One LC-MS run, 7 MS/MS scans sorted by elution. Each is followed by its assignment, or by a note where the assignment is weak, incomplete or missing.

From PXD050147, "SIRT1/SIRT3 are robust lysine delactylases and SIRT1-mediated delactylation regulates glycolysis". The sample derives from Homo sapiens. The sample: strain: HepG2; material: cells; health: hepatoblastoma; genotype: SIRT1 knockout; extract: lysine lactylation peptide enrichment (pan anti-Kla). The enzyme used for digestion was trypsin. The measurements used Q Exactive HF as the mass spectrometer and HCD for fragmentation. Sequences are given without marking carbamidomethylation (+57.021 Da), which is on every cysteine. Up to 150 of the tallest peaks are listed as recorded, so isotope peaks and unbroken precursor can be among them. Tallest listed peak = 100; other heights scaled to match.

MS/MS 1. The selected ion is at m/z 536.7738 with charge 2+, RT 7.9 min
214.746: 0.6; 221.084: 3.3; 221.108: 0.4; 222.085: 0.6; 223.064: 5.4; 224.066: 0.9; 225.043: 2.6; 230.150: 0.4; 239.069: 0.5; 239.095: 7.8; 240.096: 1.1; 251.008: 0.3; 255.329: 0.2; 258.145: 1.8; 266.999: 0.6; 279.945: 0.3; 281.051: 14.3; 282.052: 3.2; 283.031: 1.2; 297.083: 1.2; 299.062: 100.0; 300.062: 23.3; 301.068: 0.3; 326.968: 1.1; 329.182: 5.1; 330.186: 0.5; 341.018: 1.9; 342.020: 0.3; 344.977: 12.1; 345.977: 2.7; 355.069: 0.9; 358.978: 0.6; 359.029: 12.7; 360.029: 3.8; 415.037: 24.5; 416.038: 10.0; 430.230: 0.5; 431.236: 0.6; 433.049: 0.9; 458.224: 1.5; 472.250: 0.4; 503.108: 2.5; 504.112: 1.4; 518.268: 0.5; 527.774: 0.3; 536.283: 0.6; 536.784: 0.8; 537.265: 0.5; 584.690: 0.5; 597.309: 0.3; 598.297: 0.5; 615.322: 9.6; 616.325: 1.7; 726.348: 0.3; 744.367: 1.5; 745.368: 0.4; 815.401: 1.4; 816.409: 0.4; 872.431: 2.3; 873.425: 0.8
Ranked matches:
  K[+72.0211]GAEPSGGAAR (tentative, 40%)
Fragment matches: 230.150 a2, 258.145 b2, 329.182 b3, 330.186 b3 iso1, 430.230 a4, 431.236 y5, 458.224 b4, 518.268 y6, 597.309 y7-H2O, 598.297 y7-NH3, 615.322 y7, 616.325 y7 iso1, 726.348 y8-H2O, 744.367 y8, 745.368 y8 iso1, 815.401 y9, 816.409 y9 iso1, 872.431 y10

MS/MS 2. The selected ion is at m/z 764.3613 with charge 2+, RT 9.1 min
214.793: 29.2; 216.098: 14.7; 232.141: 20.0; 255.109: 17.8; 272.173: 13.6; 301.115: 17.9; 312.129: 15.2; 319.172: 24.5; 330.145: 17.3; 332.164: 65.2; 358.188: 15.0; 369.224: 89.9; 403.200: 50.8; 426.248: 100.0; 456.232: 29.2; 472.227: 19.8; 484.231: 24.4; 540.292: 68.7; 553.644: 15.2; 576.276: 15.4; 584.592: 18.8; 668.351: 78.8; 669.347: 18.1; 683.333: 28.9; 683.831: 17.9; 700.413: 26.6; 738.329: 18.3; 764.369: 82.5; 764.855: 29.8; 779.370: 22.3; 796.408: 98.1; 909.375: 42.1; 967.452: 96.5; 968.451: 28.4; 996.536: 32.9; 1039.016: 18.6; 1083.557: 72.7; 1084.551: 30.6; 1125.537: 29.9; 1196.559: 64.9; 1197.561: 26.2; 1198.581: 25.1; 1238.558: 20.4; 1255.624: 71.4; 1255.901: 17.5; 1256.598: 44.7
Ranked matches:
  GSQGDSK[+72.0211]QQNGPPR (fair, 75%)
Fragment matches: 216.098 int SQ, 255.109 b3-H2O, 272.173 y2, 301.115 int QGD, 312.129 b4-H2O, 330.145 b4, 369.224 y3, 426.248 y4, 540.292 y5, 668.351 y6, 683.333 y12-H2O^2+, 683.831 y12-H2O^2+ iso1, 764.369 parent^2+, 779.370 y7-NH3, 796.408 y7, 996.536 y8, 1083.557 y9, 1084.551 y9 iso1, 1198.581 y10, 1238.558 b12-H2O, 1255.624 y11

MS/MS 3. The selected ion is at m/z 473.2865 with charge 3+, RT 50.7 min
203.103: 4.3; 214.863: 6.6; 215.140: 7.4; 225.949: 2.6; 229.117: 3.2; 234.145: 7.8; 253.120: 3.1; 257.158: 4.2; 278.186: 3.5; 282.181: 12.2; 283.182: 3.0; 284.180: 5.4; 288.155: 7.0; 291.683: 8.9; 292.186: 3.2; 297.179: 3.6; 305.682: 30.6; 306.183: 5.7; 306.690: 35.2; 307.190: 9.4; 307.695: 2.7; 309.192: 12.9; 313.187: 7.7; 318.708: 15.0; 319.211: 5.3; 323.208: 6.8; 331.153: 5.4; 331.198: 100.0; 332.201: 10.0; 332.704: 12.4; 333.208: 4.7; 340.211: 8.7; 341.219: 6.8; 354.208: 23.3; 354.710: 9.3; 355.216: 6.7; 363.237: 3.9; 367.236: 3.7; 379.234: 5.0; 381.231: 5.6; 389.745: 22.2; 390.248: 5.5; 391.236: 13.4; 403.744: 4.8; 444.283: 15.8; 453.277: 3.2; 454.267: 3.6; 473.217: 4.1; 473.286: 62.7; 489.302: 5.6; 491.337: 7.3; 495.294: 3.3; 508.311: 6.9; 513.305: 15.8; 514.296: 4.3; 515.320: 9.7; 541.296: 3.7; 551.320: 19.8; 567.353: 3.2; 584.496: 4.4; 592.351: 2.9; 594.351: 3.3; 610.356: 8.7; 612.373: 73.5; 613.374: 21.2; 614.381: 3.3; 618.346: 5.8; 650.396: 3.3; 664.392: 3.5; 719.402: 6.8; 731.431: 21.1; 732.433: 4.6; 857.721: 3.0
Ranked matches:
  SK[+72.0211]KPPPVPALPSK (fair, 70%)
Fragment matches: 234.145 y2, 257.158 b4^2+, 282.181 int PAL, 283.182 int PAL iso1, 288.155 b2, 305.682 b5^2+, 306.183 b5^2+ iso1, 306.690 y6^2+, 307.190 y6^2+ iso1, 307.695 y6^2+ iso2, 313.187 y3-H2O, 323.208 int KPP, 331.198 y3, 332.201 y3 iso1, 354.208 b6^2+, 354.710 b6^2+ iso1, 379.234 int PALP, 391.236 int PPPV, 403.744 b7^2+, 444.283 y4, 453.277 y9^2+, 473.286 parent^3+, 495.294 b4-H2O, 513.305 b4, 515.320 y5, 592.351 b5-H2O, 610.356 b5, 612.373 y6, 613.374 y6 iso1, 614.381 y6 iso2

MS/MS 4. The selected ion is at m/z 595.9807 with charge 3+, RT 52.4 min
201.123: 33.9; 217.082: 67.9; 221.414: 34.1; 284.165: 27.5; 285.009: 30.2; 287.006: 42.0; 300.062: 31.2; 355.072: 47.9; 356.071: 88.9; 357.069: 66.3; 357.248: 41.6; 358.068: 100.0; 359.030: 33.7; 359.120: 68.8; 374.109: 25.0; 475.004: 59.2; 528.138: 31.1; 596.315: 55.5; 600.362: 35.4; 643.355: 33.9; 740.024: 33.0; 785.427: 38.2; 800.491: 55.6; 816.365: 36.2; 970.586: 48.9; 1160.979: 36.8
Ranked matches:
  SEDQDLQGLK[+72.0211]DKPLK (speculative, 35%)
  SEDQDLQGLKDK[+72.0211]PLK (speculative, 5%)
Same sequence; the site is what is uncertain.
Fragment matches (best match): 217.082 b2, 357.248 y3, 359.120 int DQD, 600.362 y5, 785.427 y13^2+, 800.491 y6, 970.586 y8

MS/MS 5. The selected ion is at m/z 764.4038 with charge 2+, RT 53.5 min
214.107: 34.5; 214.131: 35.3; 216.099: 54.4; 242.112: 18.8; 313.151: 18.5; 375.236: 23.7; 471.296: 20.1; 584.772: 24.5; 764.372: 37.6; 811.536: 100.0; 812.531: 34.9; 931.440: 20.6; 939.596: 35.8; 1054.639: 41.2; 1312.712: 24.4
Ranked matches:
  SQEEDQPIIIK[+72.0211]R (speculative, 35%)
Fragment matches: 216.099 b2, 375.236 y2, 471.296 y3-NH3, 811.536 y6, 939.596 y7, 1054.639 y8, 1312.712 y10

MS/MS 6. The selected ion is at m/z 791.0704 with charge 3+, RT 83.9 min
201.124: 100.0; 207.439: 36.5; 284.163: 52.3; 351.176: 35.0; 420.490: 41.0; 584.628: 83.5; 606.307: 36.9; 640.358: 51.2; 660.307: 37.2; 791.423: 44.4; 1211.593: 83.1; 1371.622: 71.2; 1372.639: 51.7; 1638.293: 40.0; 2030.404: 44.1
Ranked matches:
  SITAK[+72.0211]EALICPTCNVTIHNR as its M+1 isotope (tentative, 40%)
Fragment matches: 201.124 b2, 284.163 b3-H2O, 606.307 y10^2+, 640.358 y5, 1211.593 y10, 1371.622 y11

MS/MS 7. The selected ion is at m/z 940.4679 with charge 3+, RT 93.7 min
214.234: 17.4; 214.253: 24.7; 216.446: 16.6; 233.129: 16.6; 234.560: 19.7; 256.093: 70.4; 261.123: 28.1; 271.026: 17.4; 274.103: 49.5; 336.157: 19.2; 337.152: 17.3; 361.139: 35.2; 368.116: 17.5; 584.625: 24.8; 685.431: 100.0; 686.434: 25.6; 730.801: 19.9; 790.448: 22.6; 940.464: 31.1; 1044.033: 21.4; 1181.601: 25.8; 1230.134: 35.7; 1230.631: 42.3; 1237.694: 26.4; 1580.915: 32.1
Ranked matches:
  DSASPSTSSFCLGVSVAASSHVPIQK[+72.0211]K (speculative, 35%)
Fragment matches: 256.093 b3-H2O, 274.103 b3, 361.139 b4, 685.431 y5, 686.434 y5 iso1, 790.448 y15^2+, 940.464 parent^3+, 1044.033 y19^2+, 1181.601 y22^2+, 1230.134 y23^2+, 1230.631 y23^2+ iso1, 1237.694 y11